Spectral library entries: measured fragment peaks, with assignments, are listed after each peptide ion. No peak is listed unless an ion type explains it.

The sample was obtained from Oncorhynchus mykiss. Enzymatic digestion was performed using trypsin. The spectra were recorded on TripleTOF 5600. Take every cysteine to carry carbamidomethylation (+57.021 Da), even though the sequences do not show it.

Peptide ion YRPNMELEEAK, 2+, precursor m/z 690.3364
218.155 37 = y2
320.175 25 = b2
396.184 25 = b6²⁺
531.275 25 = b4
662.296 38 = b5
681.816 25 = prec-NH3²⁺
791.362 100 = b6
904.453 25 = b7
1033.481 62 = b8
1043.490 25 = y9-NH3
1162.499 88 = b9
Assignment confidence: almost certain